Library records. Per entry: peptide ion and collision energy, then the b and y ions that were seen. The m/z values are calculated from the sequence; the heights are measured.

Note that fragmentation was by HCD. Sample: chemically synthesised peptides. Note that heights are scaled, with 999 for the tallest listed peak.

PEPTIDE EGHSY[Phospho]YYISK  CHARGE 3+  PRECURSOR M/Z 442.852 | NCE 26
147.1128 280 y1
174.1181 40 y3++
234.1448 999 y2
255.6497 130 y4++
324.1302 30 b3
337.1814 20 y5++
347.2289 859 y3
510.2922 689 y4
599.2524 110 y9++
654.1920 60 b5
673.3555 140 y5
817.2552 110 b6

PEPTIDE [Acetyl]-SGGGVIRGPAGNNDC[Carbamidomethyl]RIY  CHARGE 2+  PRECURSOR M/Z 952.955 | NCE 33
182.0812 10 y1
244.0928 80 b3
295.1652 30 y2
301.1143 420 b4
400.1827 240 b5
451.2664 30 y3
513.2667 30 b6
611.2970 999 y4
669.3679 160 b7
753.3676 10 y13++
805.8762 210 b16++
862.4183 60 b17++
894.4792 80 b10
951.5007 30 b11
954.4098 40 y7
1011.4313 50 y8
1065.5436 40 b12
1082.4684 20 y9
1179.5211 80 y10
1236.5426 170 y11
1294.6134 509 b14
1454.6440 20 b15

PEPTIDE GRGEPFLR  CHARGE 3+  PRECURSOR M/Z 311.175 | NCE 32
175.1190 999 y1
214.1299 210 b2
249.1270 100 b5++
271.1513 340 b3
288.2030 979 y2
400.1939 619 b4
435.2714 599 y3
497.2467 100 b5
532.3242 120 y4

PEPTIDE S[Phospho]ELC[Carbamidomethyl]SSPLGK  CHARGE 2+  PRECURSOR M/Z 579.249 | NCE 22
147.1128 70 y1
204.1343 160 y2
297.0482 120 b2
410.1323 250 b3
414.2711 200 y4
431.2286 300 y8++
501.3031 140 y5
570.1630 60 b4
588.3351 390 y6
748.3658 999 y7
861.4499 270 y8